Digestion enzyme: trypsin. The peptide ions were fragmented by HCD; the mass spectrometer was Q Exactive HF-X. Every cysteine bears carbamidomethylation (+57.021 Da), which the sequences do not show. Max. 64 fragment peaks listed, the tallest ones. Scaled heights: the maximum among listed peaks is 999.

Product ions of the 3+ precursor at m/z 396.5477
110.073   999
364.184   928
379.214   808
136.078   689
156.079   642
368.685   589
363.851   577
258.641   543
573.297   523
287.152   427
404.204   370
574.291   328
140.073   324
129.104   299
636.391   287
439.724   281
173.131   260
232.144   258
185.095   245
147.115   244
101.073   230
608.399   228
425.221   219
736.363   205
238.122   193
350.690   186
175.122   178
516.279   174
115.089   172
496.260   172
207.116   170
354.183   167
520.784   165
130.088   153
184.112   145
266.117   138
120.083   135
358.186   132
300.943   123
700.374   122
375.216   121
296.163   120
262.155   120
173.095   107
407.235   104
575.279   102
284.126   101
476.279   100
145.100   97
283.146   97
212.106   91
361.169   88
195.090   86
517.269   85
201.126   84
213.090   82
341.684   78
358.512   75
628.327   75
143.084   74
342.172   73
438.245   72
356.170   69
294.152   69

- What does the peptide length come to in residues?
  Residue count: 10.

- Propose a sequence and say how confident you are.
  M(+15.99)NIISHTVEK
How sure: 0.99

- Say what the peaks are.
  110.073 (immonium H), 129.104 (y1-H2O), 130.088 (y1-NH3), 147.115 (y1), 341.684 (y6-H2O(2+)), 342.172 (y6-NH3(2+)), 350.690 (y6(2+)), 375.216 (prec-CH4SO(3+)), 407.235 (y7(2+)), 476.279 (y4), 700.374 (y6)

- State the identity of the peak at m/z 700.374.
  The peak at m/z 700.374 comes from y6, that is, the last 6 residues (SHTVEK), charge 1+.

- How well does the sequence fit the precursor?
  Taking 396.5411 as the calculated m/z, the error equals +16.5 ppm.

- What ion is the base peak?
  The ion observed at m/z 110.073 is immonium H. It represents the immonium ion of histidine.

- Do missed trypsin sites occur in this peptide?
  It has none.